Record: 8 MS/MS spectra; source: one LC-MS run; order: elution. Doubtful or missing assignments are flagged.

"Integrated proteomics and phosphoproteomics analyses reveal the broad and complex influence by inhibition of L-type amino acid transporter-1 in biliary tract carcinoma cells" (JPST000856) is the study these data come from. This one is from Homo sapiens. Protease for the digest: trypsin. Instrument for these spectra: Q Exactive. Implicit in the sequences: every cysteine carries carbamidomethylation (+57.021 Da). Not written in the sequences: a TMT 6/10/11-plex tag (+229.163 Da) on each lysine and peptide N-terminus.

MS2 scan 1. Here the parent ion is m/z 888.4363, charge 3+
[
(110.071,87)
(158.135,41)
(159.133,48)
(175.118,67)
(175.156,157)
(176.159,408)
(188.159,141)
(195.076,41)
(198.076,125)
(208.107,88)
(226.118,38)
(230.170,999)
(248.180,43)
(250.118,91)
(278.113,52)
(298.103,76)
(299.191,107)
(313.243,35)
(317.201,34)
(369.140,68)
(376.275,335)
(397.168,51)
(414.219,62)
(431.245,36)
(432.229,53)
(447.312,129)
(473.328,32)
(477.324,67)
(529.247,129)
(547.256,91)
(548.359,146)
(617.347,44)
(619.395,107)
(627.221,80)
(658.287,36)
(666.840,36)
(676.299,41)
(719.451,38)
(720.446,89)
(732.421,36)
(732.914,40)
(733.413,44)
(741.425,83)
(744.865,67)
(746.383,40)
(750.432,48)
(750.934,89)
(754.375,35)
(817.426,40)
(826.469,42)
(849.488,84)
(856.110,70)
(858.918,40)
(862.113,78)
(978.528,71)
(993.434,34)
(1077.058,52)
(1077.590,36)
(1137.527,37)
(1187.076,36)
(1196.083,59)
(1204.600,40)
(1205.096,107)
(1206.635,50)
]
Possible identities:
1) S(+79.97)DDEQESKEVEETATAK - 50%
2) SDDEQES(+79.97)KEVEETATAK - 45%
Same sequence; the site is what is uncertain.
Assigned peaks for the first candidate: 230.170 is intact tag; 376.275 is y1; 397.168 is b1; 414.219 is b2-98; 447.312 is y2; 529.247 is b3-98; 548.359 is y3; 619.395 is y4; 627.221 is b3; 658.287 is b4-98; 720.446 is y5; 744.865 is b9-98(2+); 849.488 is y6; 858.918 is b11-98(2+); 978.528 is y7; 1077.590 is y8; 1206.635 is y9

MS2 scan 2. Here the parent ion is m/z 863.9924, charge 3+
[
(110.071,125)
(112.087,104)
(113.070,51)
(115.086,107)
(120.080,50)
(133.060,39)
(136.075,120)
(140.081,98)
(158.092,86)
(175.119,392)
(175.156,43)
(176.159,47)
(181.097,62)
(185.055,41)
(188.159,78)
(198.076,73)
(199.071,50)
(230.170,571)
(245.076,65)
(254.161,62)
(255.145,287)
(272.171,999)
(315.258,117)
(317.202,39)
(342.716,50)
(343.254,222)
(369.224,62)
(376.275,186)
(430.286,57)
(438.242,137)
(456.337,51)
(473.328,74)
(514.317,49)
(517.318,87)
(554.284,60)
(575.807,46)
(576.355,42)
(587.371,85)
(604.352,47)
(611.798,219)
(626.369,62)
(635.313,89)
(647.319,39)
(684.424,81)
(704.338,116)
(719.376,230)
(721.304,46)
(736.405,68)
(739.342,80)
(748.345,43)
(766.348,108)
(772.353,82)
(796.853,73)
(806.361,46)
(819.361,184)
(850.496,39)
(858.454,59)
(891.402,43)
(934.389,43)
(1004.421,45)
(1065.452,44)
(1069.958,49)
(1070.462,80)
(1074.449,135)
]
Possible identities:
1) LSSSDRYS(+79.97)DAS(+79.97)DDS(+79.97)FSEPR - 95%
Assigned peaks: 112.087 is R-17 immonium; 120.080 is F immonium; 136.075 is Y immonium; 158.092 is y1-17; 175.119 is y1; 230.170 is intact tag; 254.161 is y2-18; 255.145 is y2-17; 272.171 is y2; 315.258 is a1; 343.254 is b1; 430.286 is b2; 438.242 is b6(2+); 517.318 is b3; 554.284 is b8-98(2+); 576.355 is a4; 604.352 is b4; 611.798 is b9-98(2+); 635.313 is y5; 647.319 is b10-98(2+); 704.338 is y6-98; 719.376 is b5; 819.361 is y7-98; 858.454 is b6-17; 934.389 is y8-98

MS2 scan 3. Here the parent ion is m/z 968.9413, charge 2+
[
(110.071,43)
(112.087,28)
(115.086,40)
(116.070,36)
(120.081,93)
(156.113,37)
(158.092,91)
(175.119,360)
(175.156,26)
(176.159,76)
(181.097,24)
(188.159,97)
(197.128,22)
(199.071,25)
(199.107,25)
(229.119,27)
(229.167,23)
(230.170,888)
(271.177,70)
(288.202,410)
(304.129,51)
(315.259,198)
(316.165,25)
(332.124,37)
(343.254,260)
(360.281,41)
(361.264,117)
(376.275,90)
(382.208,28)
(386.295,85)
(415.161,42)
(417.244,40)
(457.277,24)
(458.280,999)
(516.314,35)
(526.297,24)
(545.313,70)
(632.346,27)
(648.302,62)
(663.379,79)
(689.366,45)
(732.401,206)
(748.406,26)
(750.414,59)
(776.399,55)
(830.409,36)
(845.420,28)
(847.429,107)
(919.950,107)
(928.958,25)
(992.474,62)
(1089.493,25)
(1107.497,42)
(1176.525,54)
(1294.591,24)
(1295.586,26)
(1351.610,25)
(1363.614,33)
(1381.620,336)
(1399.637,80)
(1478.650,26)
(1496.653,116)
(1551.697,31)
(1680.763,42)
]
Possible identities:
1) LN(+0.98)S(+79.97)SGSSEDSFVEIR - 90%
Assigned peaks: 112.087 is R-17 immonium; 120.081 is F immonium; 158.092 is y1-17; 175.119 is y1; 229.119 is int(VE); 230.170 is intact tag; 271.177 is y2-17; 288.202 is y2; 315.259 is a1; 343.254 is b1; 417.244 is y3; 458.280 is b2; 516.314 is y4; 663.379 is y5; 732.401 is y6-18; 750.414 is y6; 845.420 is b7-98; 847.429 is y7-18; 919.950 is p-98(2+); 1089.493 is b9-98; 1176.525 is b10-98; 1294.591 is y12-18; 1295.586 is y12-18+i; 1381.620 is y13-98; 1496.653 is y14-98; 1551.697 is b13-98

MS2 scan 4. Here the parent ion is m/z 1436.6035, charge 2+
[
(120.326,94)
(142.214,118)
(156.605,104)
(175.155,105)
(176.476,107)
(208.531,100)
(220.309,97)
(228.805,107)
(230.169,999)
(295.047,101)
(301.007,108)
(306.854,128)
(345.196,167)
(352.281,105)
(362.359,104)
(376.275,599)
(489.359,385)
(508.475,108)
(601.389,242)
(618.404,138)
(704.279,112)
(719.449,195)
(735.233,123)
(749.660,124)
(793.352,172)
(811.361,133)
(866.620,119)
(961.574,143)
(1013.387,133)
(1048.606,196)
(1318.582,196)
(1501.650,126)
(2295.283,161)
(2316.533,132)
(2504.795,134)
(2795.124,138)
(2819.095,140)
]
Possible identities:
1) DTYSDRS(+79.97)GSS(+79.97)S(+79.97)PDSEITELK - 25%
2) DTYSDRS(+79.97)GS(+79.97)SS(+79.97)PDSEITELK - 25%
3) DTYSDRSGS(+79.97)S(+79.97)S(+79.97)PDSEITELK - 15%
4) DTYSDRS(+79.97)GS(+79.97)S(+79.97)SPDSEITELK - 10%
Same sequence; the site is what is uncertain.
Assigned peaks for the first candidate: 230.169 is intact tag; 345.196 is b1; 376.275 is y1; 489.359 is y2; 618.404 is y3; 719.449 is y4; 793.352 is b5-18; 811.361 is b5; 961.574 is y6; 1048.606 is y7

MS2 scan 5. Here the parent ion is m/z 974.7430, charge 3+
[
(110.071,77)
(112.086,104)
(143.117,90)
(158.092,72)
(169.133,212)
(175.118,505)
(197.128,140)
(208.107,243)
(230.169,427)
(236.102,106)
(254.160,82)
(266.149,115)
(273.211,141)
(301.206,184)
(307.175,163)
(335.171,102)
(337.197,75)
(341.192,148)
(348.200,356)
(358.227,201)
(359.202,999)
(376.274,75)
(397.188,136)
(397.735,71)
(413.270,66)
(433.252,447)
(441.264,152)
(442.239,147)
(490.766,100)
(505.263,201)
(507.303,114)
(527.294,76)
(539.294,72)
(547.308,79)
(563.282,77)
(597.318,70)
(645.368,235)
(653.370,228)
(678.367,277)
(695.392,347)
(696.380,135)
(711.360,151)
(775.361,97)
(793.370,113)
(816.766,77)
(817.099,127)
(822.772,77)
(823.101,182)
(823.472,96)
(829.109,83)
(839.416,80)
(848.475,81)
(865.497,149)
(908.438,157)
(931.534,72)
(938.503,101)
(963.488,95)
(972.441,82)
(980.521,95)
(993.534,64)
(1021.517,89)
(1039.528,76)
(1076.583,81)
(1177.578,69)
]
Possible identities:
1) AGM(+15.99)S(+79.97)SNQS(+79.97)ISS(+79.97)PVLDAVPRT(+79.97)PSR - 25%
2) AGM(+15.99)SS(+79.97)NQS(+79.97)ISS(+79.97)PVLDAVPRT(+79.97)PSR - 20%
3) AGM(+15.99)S(+79.97)SNQSIS(+79.97)S(+79.97)PVLDAVPRT(+79.97)PSR - 15%
4) AGM(+15.99)SS(+79.97)NQSIS(+79.97)S(+79.97)PVLDAVPRT(+79.97)PSR - 15%
Same sequence; the site is what is uncertain.
Assigned peaks for the first candidate: 112.086 is R-17 immonium; 158.092 is y1-17; 169.133 is int(PV-28); 175.118 is y1; 197.128 is int(PV); 230.169 is intact tag; 254.160 is int(PR); 273.211 is a1; 301.206 is b1; 341.192 is y3-18; 348.200 is y6-98(2+); 358.227 is b2; 359.202 is y3; 397.188 is y6(2+); 397.735 is y7-98(2+); 433.252 is y8-98(2+); 441.264 is b3-64; 442.239 is y4-98; 490.766 is y9-98(2+); 505.263 is b3; 547.308 is y10-98(2+); 645.368 is y12-98(2+); 695.392 is y6-98; 775.361 is b6-98; 793.370 is y6; 865.497 is y8-98; 980.521 is y9-98

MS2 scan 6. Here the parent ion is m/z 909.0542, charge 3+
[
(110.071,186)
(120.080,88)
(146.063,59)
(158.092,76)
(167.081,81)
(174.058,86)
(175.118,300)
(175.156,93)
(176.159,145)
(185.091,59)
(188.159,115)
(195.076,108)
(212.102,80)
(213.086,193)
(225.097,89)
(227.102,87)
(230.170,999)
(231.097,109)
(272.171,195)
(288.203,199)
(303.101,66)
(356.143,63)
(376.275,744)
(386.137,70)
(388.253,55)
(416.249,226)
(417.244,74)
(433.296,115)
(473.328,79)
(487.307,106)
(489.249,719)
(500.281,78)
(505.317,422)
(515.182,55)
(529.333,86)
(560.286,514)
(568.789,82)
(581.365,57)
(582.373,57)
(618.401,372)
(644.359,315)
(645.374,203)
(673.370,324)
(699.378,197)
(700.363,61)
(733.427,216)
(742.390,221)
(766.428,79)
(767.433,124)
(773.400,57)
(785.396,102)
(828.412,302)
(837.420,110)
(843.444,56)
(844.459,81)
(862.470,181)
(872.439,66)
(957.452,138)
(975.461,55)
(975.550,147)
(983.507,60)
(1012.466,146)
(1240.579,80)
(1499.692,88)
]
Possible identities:
1) GTGDNRRPSS(+79.97)TSGS(+79.97)DSEESRPR as its M+1 isotope - 5%
2) GTGDNRRPS(+79.97)STSGS(+79.97)DSEESRPR as its M+1 isotope - 5%
3) GTGDNRRPSSTS(+79.97)GS(+79.97)DSEESRPR as its M+1 isotope - 5%
4) GTGDNRRPSSTSGS(+79.97)DS(+79.97)EESRPR as its M+1 isotope - 5%
Same sequence; the site is what is uncertain.
Assigned peaks for the first candidate: 158.092 is y1-17; 175.118 is y1; 230.170 is intact tag; 272.171 is y2; 560.286 is b4; 644.359 is y5; 773.400 is y6; 957.452 is y8-18; 975.461 is y8

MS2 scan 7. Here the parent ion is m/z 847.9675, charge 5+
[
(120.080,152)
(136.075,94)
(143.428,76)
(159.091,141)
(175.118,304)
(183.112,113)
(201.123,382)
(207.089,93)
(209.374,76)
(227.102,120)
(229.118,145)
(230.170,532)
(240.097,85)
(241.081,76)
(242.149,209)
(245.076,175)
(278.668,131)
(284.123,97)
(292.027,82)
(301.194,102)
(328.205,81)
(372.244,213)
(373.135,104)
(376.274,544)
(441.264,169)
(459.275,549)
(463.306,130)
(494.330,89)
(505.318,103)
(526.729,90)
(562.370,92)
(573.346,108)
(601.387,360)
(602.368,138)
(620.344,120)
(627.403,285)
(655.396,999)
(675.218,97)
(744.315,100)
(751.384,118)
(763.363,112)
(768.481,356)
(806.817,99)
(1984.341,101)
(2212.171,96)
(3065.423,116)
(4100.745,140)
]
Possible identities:
1) AASPVLQEDIDIEGVQS(+79.97)EGQDN(+0.98)GAEDS(+79.97)GDTEDELRR as its M+1 isotope - 25%
2) AASPVLQEDIDIEGVQS(+79.97)EGQDNGAEDS(+79.97)GDTEDELRR as its M+2 isotope - 15%
3) AASPVLQEDIDIEGVQS(+79.97)EGQDNGAEDSGDT(+79.97)EDELRR as its M+2 isotope - 10%
4) AASPVLQEDIDIEGVQSEGQDNGAEDS(+79.97)GDT(+79.97)EDELRR as its M+2 isotope - 5%
Assigned peaks for the first candidate: 175.118 is y1; 230.170 is intact tag; 372.244 is b2; 373.135 is int(QED); 441.264 is b3-18; 459.275 is b3; 573.346 is y4; 627.403 is a5; 655.396 is b5; 768.481 is b6

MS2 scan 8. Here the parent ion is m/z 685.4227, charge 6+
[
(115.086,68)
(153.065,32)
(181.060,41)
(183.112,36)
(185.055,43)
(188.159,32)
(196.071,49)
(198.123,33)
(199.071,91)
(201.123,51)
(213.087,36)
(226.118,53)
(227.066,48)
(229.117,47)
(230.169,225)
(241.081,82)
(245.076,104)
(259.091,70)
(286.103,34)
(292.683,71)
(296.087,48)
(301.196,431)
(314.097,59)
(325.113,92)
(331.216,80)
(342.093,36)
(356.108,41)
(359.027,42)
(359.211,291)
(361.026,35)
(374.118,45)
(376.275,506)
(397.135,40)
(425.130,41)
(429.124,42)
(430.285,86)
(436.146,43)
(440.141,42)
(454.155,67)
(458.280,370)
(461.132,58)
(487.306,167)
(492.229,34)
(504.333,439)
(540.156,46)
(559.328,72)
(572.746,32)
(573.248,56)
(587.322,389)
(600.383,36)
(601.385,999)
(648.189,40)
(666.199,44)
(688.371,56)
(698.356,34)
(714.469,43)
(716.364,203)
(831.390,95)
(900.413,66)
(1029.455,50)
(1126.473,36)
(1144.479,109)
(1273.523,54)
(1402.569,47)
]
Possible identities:
1) EVEEDS(+79.97)EDEEM(+15.99)S(+79.97)EDEEDDS(+79.97)S(+79.97)GEEVVIPQK - 98%
Assigned peaks: 198.123 is int(PQ-28); 201.123 is int(VE-28); 226.118 is int(PQ); 227.066 is int(ED-18); 229.117 is int(VE); 230.169 is intact tag; 241.081 is int(EE-18); 245.076 is int(ED); 259.091 is int(EE); 292.683 is y3-17(2+); 301.196 is y3(2+); 331.216 is a1; 356.108 is int(EED-18); 359.211 is b1; 374.118 is int(EED); 376.275 is y1; 430.285 is a2; 458.280 is b2; 487.306 is y2-17; 504.333 is y2; 559.328 is a3; 587.322 is b3; 601.385 is y3; 688.371 is a4; 698.356 is b4-18; 714.469 is y4; 716.364 is b4; 831.390 is b5; 900.413 is b6-98; 1029.455 is b7-98; 1144.479 is b8-98; 1273.523 is b9-98; 1402.569 is b10-98